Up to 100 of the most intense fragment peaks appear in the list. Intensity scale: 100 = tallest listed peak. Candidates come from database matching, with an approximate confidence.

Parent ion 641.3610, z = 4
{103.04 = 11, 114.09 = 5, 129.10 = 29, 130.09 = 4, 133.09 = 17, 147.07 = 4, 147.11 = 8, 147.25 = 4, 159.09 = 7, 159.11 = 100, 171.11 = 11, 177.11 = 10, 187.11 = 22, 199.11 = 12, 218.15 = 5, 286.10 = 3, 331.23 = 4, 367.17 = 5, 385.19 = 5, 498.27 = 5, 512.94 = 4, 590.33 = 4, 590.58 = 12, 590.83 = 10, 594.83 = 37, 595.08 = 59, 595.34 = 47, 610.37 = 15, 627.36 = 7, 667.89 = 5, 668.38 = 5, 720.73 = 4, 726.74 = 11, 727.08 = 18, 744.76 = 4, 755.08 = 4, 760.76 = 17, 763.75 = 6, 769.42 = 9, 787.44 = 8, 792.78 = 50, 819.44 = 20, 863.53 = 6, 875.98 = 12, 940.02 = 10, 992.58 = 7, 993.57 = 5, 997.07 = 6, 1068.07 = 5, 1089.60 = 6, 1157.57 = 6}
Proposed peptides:
1. SVPTWLKLTSDDVKEQIYKLAK (almost certain)
Modifications: none
Formula: C118H192N28O35
Precursor mass error: +1.7 ppm
Intensity explained: 73%
Bonds covered: 13 of 21
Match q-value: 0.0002
Protein: Small ribosomal subunit protein uS15 (RPS13, P62277)
Location: 21-42
Neutral mass: 2561.415 Da
Annotated peaks: 147.11 = y1 +K, 218.15 = y2 +A, 331.23 = y3 +L, 863.53 = y7, 992.58 = y8 +E, 610.37 = y10²⁺ +VK, 667.89 = y11²⁺ +D, 512.94 = y13³⁺ +SD, 819.44 = y14²⁺ +T, 875.98 = y15²⁺ +L, 940.02 = y16²⁺ +K, 1089.60 = y18²⁺ +WL, 726.74 = y18³⁺, 792.78 = y20³⁺ +PT, 594.83 = y20⁴⁺, 187.11 = b2 +SV, 129.10 = y1-H2O, 130.09 = y1-NH3, 159.11 = a2, 171.11 = int PT-CO, 199.11 = int PT, 367.17 = int PTW-H2O, 385.19 = int PTW, 498.27 = int PTWL, 159.09 = Imm-W, 595.08 = y20⁴⁺ 13C, 595.34 = y20⁴⁺ 13C2

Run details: Species: Homo sapiens. Recorded for this sample: strain: HCT116; material: cells; health: colon carcinoma; treatment: untreated; dose: 0 M; time: 0 min; extract: di-Gly peptide enrichment of TUBE-captured ubiquitylated proteins. The digestion used trypsin. MS/MS acquired on Q Exactive.